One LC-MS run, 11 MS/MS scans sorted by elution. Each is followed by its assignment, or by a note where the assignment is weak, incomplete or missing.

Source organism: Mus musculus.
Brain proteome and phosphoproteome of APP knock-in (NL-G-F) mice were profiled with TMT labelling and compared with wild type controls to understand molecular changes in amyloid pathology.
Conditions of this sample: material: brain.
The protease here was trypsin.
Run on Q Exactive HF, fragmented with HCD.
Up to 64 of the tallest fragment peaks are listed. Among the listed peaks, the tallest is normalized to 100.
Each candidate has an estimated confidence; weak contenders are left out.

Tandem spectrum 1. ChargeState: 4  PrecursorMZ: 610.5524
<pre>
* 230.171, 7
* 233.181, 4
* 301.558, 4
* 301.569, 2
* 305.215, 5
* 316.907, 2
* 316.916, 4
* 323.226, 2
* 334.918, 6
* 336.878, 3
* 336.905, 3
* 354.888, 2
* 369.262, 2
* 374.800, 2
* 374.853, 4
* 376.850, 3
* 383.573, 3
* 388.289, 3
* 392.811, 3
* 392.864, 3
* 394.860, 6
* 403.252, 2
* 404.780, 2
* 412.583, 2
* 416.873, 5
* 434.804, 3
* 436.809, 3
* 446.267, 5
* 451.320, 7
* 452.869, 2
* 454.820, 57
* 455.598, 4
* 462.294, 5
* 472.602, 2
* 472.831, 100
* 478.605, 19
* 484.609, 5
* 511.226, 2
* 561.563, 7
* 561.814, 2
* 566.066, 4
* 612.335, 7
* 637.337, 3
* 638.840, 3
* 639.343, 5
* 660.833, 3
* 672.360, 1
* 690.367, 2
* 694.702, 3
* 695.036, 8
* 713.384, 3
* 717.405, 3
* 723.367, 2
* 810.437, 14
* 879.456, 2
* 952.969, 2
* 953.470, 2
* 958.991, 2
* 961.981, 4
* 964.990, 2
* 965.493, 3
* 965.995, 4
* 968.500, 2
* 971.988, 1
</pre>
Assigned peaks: [(451.320, "y1"), (612.335, "y2"), (713.384, "y3"), (810.437, "y4"), (369.262, "b1²⁺"), (404.780, "b2²⁺"), (462.294, "b3²⁺"), (879.456, "y5-H3PO4"), (723.367, "b7-NH3²⁺"), (305.215, "cleaved tag")]
Putative peptide: [+304.2071]-K[+304.2071]ADSRS[+79.9663]ES[+79.9663]PTC[+58.0055]K[+304.2071]
Conf.: tentative
Other candidates: [+304.2071]-K[+304.2071]ADS[+79.9663]RSES[+79.9663]PTC[+58.0055]K[+304.2071] - doubtful; [+304.2071]-K[+304.2071]ADS[+79.9663]RS[+79.9663]ESPTC[+58.0055]K[+304.2071] - doubtful
Same sequence; the site is what is uncertain.
Source protein: FXYD domain-containing ion transport regulator 7 (Fxyd7, P59648)
Protein's organism: Mus musculus

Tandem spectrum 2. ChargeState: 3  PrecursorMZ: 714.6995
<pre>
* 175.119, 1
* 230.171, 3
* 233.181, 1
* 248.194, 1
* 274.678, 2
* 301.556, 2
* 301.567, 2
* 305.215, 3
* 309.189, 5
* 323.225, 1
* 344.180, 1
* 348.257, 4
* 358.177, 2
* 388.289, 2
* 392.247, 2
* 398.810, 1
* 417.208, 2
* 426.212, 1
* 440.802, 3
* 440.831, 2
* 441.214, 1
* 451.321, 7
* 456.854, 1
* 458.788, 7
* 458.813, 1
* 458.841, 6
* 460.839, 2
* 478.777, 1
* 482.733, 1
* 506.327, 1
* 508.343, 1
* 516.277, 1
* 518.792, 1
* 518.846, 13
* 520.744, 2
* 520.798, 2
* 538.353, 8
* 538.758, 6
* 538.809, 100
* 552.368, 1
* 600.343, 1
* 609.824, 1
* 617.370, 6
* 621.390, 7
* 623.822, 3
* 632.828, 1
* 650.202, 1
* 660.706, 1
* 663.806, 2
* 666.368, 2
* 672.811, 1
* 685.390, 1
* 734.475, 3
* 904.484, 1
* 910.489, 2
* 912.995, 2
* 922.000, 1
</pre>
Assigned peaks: [(451.321, "y1"), (538.353, "y2"), (685.390, "y3"), (392.247, "b1"), (274.678, "b2²⁺"), (358.177, "b3²⁺"), (672.811, "b9²⁺"), (621.390, "y3-CH4SO"), (734.475, "y4-CH4SO"), (617.370, "b3-H3PO4"), (309.189, "b3-H3PO4²⁺"), (441.214, "b5-H2O²⁺"), (516.277, "b7-H3PO4²⁺"), (623.822, "b9-H3PO4²⁺"), (663.806, "b9-H2O²⁺"), (305.215, "cleaved tag")]
Putative peptide: [TMTpro]-SRS[Phospho]PSTESQLM[Oxidation]SK[TMTpro]
Conf.: confident
Modifications: a TMTpro tag on the N-terminus, phosphorylation on S3, oxidation on M11 and a TMTpro tag on K13
Source protein: Beta-adducin (Add2, Q9QYB8)
Protein's organism: Mus musculus

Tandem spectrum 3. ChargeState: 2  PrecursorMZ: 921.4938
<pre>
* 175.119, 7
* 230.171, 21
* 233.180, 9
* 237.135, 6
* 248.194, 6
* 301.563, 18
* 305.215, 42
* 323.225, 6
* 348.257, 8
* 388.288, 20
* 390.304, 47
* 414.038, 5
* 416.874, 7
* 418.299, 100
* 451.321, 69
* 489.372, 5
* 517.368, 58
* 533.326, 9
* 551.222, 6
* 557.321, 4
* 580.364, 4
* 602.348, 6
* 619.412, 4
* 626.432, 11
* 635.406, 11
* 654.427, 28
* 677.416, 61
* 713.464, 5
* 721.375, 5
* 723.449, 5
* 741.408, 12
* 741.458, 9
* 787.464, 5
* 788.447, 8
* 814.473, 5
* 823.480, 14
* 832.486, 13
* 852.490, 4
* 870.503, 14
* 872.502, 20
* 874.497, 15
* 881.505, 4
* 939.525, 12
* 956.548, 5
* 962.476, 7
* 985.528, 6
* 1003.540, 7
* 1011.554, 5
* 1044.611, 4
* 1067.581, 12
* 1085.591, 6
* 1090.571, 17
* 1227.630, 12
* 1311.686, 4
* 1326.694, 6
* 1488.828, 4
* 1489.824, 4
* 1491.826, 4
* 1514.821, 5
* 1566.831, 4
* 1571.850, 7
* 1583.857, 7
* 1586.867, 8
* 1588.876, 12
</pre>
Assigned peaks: [(451.321, "y1"), (580.364, "y2"), (677.416, "y3"), (418.299, "b1"), (517.368, "b2"), (654.427, "b3"), (741.458, "b4"), (870.503, "b5"), (787.464, "y4-H2O"), (788.447, "y4-NH3"), (874.497, "y5-H3PO4"), (1003.540, "y6-H3PO4"), (1090.571, "y7-H3PO4"), (1227.630, "y8-H3PO4"), (1326.694, "y9-H3PO4"), (723.449, "b4-H2O"), (852.490, "b5-H2O"), (939.525, "b6-H3PO4"), (1067.581, "b7-H3PO4"), (390.304, "a1"), (489.372, "a2"), (626.432, "a3"), (713.464, "a4"), (872.502, "precursor-H3PO4²⁺"), (237.135, "int VH"), (305.215, "cleaved tag")]
Putative peptide: [TMTpro]-IVHSES[Phospho]QPEK[TMTpro]
Conf.: fairly confident
Modifications: a TMTpro tag on the N-terminus, phosphorylation on S6 and a TMTpro tag on K10
Source protein: Protein Shroom2 (Shroom2, A2ALU4)
Protein's organism: Mus musculus

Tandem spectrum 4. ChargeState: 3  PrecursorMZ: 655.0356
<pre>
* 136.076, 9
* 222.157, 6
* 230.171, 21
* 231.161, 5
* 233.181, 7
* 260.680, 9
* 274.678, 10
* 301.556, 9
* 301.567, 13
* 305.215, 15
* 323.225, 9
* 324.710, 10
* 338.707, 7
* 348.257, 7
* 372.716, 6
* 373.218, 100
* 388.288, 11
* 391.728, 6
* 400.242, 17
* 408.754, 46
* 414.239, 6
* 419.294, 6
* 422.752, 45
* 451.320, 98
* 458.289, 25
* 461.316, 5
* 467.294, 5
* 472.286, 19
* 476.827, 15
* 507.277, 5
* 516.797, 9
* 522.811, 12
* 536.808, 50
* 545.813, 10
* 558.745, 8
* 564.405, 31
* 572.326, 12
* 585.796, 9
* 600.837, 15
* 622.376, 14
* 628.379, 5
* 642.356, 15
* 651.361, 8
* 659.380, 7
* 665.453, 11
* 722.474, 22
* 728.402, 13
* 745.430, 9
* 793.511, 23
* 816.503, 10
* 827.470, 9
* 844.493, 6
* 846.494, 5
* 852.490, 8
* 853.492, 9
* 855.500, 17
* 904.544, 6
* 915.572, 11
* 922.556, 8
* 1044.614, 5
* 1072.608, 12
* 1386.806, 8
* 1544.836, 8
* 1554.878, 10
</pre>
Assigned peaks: [(451.320, "y1"), (564.405, "y2"), (665.453, "y3"), (722.474, "y4"), (793.511, "y5"), (922.556, "y6"), (461.316, "b1"), (231.161, "b1²⁺"), (274.678, "b2²⁺"), (338.707, "b3²⁺"), (585.796, "b7²⁺"), (904.544, "y6-H2O"), (659.380, "b3-NH3"), (745.430, "b4-H3PO4"), (373.218, "b4-H3PO4²⁺"), (844.493, "b5-H3PO4"), (422.752, "b5-H3PO4²⁺"), (472.286, "b6-H3PO4²⁺"), (1072.608, "b7-H3PO4"), (536.808, "b7-H3PO4²⁺"), (572.326, "b8-H3PO4²⁺"), (600.837, "b9-H3PO4²⁺"), (651.361, "b10-H3PO4²⁺"), (622.376, "precursor-H3PO4³⁺"), (305.215, "cleaved tag")]
Putative peptide: [TMTpro]-RSQS[Phospho]VVEAGTLK[TMTpro]
Conf.: confident
Modifications: a TMTpro tag on the N-terminus, phosphorylation on S4 and a TMTpro tag on K12
Source protein: Clavesin-1 (Clvs1, Q9D4C9)
Protein's organism: Mus musculus

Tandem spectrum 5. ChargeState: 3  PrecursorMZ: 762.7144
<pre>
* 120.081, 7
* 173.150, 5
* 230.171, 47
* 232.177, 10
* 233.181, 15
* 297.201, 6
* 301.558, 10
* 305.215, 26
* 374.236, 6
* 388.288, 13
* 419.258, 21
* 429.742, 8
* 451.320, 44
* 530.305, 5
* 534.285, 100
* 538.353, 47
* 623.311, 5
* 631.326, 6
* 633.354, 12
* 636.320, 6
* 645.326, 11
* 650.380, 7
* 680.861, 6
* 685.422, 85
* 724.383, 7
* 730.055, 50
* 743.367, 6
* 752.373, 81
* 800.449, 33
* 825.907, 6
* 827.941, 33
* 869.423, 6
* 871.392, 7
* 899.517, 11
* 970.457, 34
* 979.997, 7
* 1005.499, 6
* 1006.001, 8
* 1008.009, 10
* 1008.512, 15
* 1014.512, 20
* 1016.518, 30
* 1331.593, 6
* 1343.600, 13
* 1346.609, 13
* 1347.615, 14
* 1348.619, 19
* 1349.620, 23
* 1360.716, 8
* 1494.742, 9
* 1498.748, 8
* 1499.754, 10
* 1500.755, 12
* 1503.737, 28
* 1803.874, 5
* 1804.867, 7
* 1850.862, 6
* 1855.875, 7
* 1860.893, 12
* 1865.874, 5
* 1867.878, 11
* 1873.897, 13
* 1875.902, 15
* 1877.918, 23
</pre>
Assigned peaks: [(451.320, "y1"), (538.353, "y2"), (685.422, "y3"), (800.449, "y4"), (899.517, "y5"), (1867.878, "y13"), (419.258, "b1"), (534.285, "b2"), (633.354, "b3"), (827.941, "y12-H3PO4²⁺"), (1850.862, "y13-NH3"), (429.742, "b5-H3PO4²⁺"), (645.326, "b9-H3PO4²⁺"), (1503.737, "b11-H3PO4"), (752.373, "b11-H3PO4²⁺"), (825.907, "b12-H3PO4²⁺"), (869.423, "b13-H3PO4²⁺"), (730.055, "precursor-H3PO4³⁺"), (120.081, "F immonium"), (305.215, "cleaved tag")]
Putative peptide: [TMTpro]-NDVS[Phospho]RENSTVDFSK[TMTpro]
Conf.: fairly confident
Modifications: a TMTpro tag on the N-terminus, phosphorylation on S4 and a TMTpro tag on K14
Source protein: Sodium-driven chloride bicarbonate exchanger (Slc4a10, Q5DTL9)
Protein's organism: Mus musculus

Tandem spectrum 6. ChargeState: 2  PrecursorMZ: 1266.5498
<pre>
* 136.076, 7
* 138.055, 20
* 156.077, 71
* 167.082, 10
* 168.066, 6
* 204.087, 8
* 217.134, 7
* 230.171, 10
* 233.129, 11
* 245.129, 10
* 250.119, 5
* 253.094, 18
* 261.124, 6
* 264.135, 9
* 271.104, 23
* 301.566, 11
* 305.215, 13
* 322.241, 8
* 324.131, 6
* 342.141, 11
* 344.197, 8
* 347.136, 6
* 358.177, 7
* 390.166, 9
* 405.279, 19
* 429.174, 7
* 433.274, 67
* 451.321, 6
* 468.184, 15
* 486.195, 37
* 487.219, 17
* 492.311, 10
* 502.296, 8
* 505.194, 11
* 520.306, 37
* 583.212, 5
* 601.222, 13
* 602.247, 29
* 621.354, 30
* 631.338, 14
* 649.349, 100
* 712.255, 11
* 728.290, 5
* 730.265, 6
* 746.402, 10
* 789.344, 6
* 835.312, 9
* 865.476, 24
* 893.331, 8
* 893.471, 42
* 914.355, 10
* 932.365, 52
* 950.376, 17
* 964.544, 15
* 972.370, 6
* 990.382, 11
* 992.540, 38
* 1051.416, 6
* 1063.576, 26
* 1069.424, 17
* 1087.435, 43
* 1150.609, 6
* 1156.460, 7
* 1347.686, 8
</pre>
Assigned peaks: [(156.077, "y1"), (271.104, "y2"), (342.141, "y3"), (429.174, "y4"), (486.195, "y5"), (601.222, "y6"), (730.265, "y7"), (893.331, "y8"), (990.382, "y9"), (1087.435, "y10"), (433.274, "b1"), (520.306, "b2"), (649.349, "b3"), (746.402, "b4"), (893.471, "b5"), (992.540, "b6"), (1063.576, "b7"), (1150.609, "b8"), (253.094, "y2-H2O"), (324.131, "y3-H2O"), (468.184, "y5-H2O"), (583.212, "y6-H2O"), (712.255, "y7-H2O"), (972.370, "y9-H2O"), (1069.424, "y10-H2O"), (1156.460, "y11-H3PO4"), (502.296, "b2-H2O"), (631.338, "b3-H2O"), (1347.686, "b10-H3PO4"), (405.279, "a1"), (492.311, "a2"), (621.354, "a3"), (865.476, "a5"), (964.544, "a6"), (217.134, "int PF-CO"), (233.129, "int PY-CO"), (245.129, "int PF"), (261.124, "int PY"), (344.197, "int PFV"), (358.177, "int PPY"), (390.166, "int PYE"), (487.219, "int PPYE"), (505.194, "int PYED"), (602.247, "int PPYED"), (136.076, "Y immonium"), (305.215, "cleaved tag")]
Putative peptide: [TMTpro]-QSEPFVASQS[Phospho]PPYEDGSADH
Conf.: confident
Modifications: a TMTpro tag on the N-terminus and phosphorylation on S10
Source protein: Potassium channel subfamily K member 1 (Kcnk1, O08581)
Protein's organism: Mus musculus

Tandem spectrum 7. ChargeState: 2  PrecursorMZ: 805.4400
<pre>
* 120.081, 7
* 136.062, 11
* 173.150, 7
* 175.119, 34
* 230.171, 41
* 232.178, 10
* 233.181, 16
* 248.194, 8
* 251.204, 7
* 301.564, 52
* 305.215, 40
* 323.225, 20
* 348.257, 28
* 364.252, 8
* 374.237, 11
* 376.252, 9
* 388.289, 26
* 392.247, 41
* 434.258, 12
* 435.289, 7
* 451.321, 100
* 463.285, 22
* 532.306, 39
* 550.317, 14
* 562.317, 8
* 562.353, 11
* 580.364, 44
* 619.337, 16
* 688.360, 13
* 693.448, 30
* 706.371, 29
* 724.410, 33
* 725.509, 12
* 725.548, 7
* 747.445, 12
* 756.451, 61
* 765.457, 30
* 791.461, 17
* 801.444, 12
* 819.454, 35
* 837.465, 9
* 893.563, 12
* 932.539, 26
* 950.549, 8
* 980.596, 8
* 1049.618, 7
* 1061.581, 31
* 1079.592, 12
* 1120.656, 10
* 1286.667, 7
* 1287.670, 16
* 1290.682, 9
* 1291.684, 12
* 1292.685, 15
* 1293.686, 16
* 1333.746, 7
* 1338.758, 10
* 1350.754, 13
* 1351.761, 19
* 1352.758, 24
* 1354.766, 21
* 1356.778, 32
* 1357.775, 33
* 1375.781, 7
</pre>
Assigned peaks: [(451.321, "y1"), (580.364, "y2"), (693.448, "y3"), (893.563, "y5"), (980.596, "y6"), (392.247, "b1"), (463.285, "b2"), (562.353, "y2-H2O"), (1049.618, "y7-H3PO4"), (1120.656, "y8-H3PO4"), (532.306, "b3-H3PO4"), (619.337, "b4-H3PO4"), (706.371, "b5-H3PO4"), (819.454, "b6-H3PO4"), (932.539, "b7-H3PO4"), (1061.581, "b8-H3PO4"), (364.252, "a1"), (435.289, "a2"), (756.451, "precursor-H3PO4²⁺"), (305.215, "cleaved tag")]
Putative peptide: [TMTpro]-SAS[Phospho]SSLLEK[TMTpro]
Conf.: tentative
Other candidates: [TMTpro]-SASS[Phospho]SLLEK[TMTpro] - tentative
Same sequence; the site is what is uncertain.
Source protein: Protein phosphatase 1 regulatory subunit 12C (Ppp1r12c, Q3UMT1)
Protein's organism: Mus musculus

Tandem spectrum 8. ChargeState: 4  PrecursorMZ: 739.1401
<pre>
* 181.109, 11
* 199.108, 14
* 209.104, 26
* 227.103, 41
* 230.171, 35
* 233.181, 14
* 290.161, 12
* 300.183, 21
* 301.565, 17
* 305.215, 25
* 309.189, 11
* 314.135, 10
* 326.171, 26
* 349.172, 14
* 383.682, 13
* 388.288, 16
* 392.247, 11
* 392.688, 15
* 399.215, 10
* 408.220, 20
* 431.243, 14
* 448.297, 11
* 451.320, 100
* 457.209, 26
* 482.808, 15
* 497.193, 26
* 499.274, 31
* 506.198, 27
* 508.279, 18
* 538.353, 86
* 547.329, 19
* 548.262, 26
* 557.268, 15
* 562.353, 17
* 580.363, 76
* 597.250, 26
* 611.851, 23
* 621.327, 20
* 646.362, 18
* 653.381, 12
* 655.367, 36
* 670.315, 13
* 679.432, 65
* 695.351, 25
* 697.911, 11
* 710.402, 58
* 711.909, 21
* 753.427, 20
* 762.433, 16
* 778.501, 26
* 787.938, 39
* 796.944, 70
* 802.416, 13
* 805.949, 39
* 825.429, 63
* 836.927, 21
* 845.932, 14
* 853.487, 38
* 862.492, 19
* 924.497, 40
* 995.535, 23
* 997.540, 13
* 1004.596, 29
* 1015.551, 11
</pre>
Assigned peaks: [(451.320, "y1"), (538.353, "y2"), (653.381, "y3"), (710.402, "y4"), (825.429, "y5"), (924.497, "y6"), (995.535, "y7"), (392.247, "b1"), (448.297, "b3²⁺"), (482.808, "b4-H3PO4²⁺"), (547.329, "b5-H3PO4²⁺"), (611.851, "b6-H3PO4²⁺"), (655.367, "b7-H3PO4²⁺"), (695.351, "b7-H2O²⁺"), (711.909, "b8-H3PO4²⁺"), (762.433, "b9-H3PO4²⁺"), (802.416, "b9-H2O²⁺"), (805.949, "b10-H3PO4²⁺"), (845.932, "b10-H2O²⁺"), (862.492, "b11-H3PO4²⁺"), (305.215, "cleaved tag")]
Putative peptide: [TMTpro]-SAK[TMTpro]S[Phospho]EESLTSLHAVDGDSK[TMTpro]
Conf.: confident
Modifications: a TMTpro tag on the N-terminus, a TMTpro tag on K3, phosphorylation on S4 and a TMTpro tag on K19
Source protein: Rho GTPase-activating protein 32 (Arhgap32, Q811P8)
Protein's organism: Mus musculus

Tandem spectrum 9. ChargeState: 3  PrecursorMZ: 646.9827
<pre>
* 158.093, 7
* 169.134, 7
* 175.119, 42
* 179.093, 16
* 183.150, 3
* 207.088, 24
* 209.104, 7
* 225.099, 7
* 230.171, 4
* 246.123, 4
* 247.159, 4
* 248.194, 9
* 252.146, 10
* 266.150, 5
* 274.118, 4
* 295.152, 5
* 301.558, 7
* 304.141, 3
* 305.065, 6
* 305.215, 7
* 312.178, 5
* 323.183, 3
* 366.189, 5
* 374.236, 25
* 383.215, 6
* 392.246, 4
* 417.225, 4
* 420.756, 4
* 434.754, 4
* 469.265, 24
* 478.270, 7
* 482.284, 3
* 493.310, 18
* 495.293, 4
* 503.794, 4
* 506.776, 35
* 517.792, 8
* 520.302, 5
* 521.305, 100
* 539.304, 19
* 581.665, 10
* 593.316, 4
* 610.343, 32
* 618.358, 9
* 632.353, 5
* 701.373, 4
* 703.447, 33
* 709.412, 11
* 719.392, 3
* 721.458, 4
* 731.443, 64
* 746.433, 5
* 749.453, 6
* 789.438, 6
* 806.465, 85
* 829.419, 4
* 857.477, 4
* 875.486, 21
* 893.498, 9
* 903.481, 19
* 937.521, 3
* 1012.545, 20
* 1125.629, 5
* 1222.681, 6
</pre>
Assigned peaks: [(175.119, "y1"), (312.178, "y2"), (383.215, "y3"), (482.284, "y4"), (539.304, "y5"), (610.343, "y6"), (709.412, "y7"), (806.465, "y8"), (829.419, "b4"), (158.093, "y1-NH3"), (295.152, "y2-NH3"), (366.189, "y3-NH3"), (593.316, "y6-NH3"), (789.438, "y8-NH3"), (875.486, "y9-H3PO4"), (1012.545, "y10-H3PO4"), (506.776, "y10-H3PO4²⁺"), (1125.629, "y11-H3PO4"), (1222.681, "y12-H3PO4"), (521.305, "b2-H3PO4"), (618.358, "b3-H3PO4"), (731.443, "b4-H3PO4"), (434.754, "b5-H3PO4²⁺"), (209.104, "int AH"), (305.065, "int HS[Phospho]"), (495.293, "int PVAGVA"), (305.215, "cleaved tag")]
Putative peptide: [TMTpro]-S[Phospho]FPLHS[Phospho]PVAGVAHR
Conf.: confident
Modifications: a TMTpro tag on the N-terminus, phosphorylation on S1 and phosphorylation on S6
Source protein: Neuralized-like protein 4 (Neurl4, Q5NCX5)
Protein's organism: Mus musculus

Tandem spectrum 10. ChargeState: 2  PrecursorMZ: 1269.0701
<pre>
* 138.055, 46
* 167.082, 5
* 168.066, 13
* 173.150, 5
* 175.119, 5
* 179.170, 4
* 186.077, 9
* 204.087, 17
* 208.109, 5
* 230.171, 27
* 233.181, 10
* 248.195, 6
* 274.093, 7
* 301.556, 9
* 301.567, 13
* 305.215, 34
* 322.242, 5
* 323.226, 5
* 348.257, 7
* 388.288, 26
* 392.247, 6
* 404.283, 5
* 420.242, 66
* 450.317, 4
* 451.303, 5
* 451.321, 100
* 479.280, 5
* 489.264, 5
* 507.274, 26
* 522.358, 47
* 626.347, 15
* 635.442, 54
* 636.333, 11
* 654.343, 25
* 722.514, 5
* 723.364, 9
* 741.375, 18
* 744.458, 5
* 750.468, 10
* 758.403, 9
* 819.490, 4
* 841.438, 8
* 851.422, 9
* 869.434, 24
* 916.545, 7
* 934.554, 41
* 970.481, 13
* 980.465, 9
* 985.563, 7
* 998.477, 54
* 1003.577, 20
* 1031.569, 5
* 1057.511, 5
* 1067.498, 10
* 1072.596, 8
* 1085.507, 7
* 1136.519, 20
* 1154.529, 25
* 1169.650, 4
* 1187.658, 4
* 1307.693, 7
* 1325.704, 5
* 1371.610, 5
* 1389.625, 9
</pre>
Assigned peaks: [(451.321, "y1"), (522.358, "y2"), (635.442, "y3"), (750.468, "y4"), (934.554, "y6"), (420.242, "b1"), (507.274, "b2"), (654.343, "b3"), (741.375, "b4"), (869.434, "b5"), (998.477, "b6"), (1085.507, "b7"), (819.490, "y5-H2O"), (916.545, "y6-H2O"), (1003.577, "y7-H3PO4"), (1187.658, "y9-H3PO4"), (489.264, "b2-H2O"), (636.333, "b3-H2O"), (723.364, "b4-H2O"), (851.422, "b5-H2O"), (980.465, "b6-H2O"), (1067.498, "b7-H2O"), (1154.529, "b8-H3PO4"), (392.247, "a1"), (479.280, "a2"), (626.347, "a3"), (841.438, "a5"), (970.481, "a6"), (1057.511, "a7"), (305.215, "cleaved tag")]
Putative peptide: [TMTpro]-DSFSQESS[Phospho]PSS[Phospho]PSDLAK[TMTpro]
Conf.: fairly confident
Modifications: a TMTpro tag on the N-terminus, phosphorylation on S8, phosphorylation on S11 and a TMTpro tag on K17
Source protein: Protein piccolo (Pclo, Q9QYX7)
Protein's organism: Mus musculus

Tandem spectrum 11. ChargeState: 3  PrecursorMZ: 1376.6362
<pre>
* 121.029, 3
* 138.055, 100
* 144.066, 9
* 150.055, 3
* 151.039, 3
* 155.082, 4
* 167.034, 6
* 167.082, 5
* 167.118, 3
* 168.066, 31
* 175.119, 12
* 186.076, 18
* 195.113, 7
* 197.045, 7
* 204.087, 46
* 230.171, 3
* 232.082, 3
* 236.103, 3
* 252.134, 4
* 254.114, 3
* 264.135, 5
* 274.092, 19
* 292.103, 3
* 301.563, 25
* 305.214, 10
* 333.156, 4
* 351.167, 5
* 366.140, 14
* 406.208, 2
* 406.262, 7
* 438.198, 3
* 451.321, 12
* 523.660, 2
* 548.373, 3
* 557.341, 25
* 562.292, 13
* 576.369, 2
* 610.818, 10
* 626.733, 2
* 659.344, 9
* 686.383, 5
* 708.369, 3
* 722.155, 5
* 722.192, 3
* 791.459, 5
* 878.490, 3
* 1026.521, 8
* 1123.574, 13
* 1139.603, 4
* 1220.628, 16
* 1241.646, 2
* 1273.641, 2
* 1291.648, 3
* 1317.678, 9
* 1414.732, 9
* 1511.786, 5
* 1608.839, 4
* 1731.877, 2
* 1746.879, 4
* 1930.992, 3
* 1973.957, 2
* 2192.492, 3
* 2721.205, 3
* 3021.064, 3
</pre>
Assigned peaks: [(175.119, "y1"), (557.341, "y5"), (686.383, "y6"), (1026.521, "y9"), (1123.574, "y10"), (562.292, "y10²⁺"), (1220.628, "y11"), (610.818, "y11²⁺"), (1317.678, "y12"), (659.344, "y12²⁺"), (1414.732, "y13"), (1511.786, "y14"), (1608.839, "y15"), (406.262, "b1"), (576.369, "b3"), (791.459, "b5"), (878.490, "b6"), (1139.603, "b8"), (1973.957, "b16-H3PO4"), (548.373, "a3"), (406.208, "int PPPN"), (438.198, "int PPNE"), (305.214, "cleaved tag")]
Putative peptide: [TMTpro]-TLGSQSFNTSDSTM[Oxidation]LT[Phospho]PPSS[Phospho]PPPPPPPNEEPATLR
Conf.: doubtful
Other candidates: [TMTpro]-TLGSQSFNTS[Phospho]DSTM[Oxidation]LTPPSS[Phospho]PPPPPPPNEEPATLR - doubtful; [TMTpro]-TLGSQSFNT[Phospho]SDSTM[Oxidation]LTPPSS[Phospho]PPPPPPPNEEPATLR - doubtful; [TMTpro]-TLGSQSFNTSDS[Phospho]TM[Oxidation]LTPPSS[Phospho]PPPPPPPNEEPATLR - doubtful
Same sequence; the site is what is uncertain.